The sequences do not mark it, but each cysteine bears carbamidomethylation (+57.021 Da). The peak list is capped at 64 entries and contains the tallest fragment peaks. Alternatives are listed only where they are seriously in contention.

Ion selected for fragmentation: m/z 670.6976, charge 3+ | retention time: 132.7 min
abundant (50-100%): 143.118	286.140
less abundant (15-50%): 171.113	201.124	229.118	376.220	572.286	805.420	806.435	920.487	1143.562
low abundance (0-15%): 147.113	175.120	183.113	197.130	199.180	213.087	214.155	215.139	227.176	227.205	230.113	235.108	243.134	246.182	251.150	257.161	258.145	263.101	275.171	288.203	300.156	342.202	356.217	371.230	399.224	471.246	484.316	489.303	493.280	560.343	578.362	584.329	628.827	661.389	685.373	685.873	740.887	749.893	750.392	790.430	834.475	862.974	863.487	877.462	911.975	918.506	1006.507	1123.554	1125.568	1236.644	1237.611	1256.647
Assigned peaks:
- a2, 143.118
- y1, 147.113
- b2, 171.113
- LT-H2O internal, 197.130
- IL-CO internal, 199.180
- LD-CO internal, 201.124
- LT internal, 215.139
- IL internal, 227.176
- LD internal, 229.118
- TQ internal, 230.113
- LE internal, 243.134
- LH internal, 251.150
- y2-H2O, 257.161
- a3, 258.145
- y2, 275.171
- b3, 286.140
- LDI internal, 342.202
- ILE internal, 356.217
- a4, 371.230
- y3, 376.220
- b4, 399.224
- DILE internal, 471.246
- y4, 489.303
- ELLH internal, 493.280
- y5, 560.343
- y10++, 572.286
- y11++, 628.827
- y6, 661.389
- y12++, 685.373
- y13-H2O++, 740.887
- y13++, 749.893
- y13++ isotope, 750.392
- y7, 790.430
- y14++, 806.435
- y15++, 862.974
- y8, 877.462
- y16-NH3++, 911.975
- y16++, 920.487
- y9, 1006.507
- y10, 1143.562
- y11, 1256.647
Possible identities:
* GLDILELLHESETALTQK - 99%
Formula: C88H148N22O31
Monoisotopic mass: 2009.0681 Da
Precursor error: +1.4 ppm
Intensity explained: 87%
Bond coverage: 16 of 17
Source protein: Regulatory protein, IclR (Pden_0188, A1AYG0)
Organism: Paracoccus denitrificans
Residues the ladder does not order: G1-L2

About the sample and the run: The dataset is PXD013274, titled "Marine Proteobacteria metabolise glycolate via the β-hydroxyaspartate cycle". The specimen is from Paracoccus denitrificans PD1222. Sample conditions: strain: PD1222; material: cells; time: mid-exponential phase; extract: SDS lysate, tryptic peptides (SP3). Enzyme used for proteolysis: trypsin. Run on Q Exactive.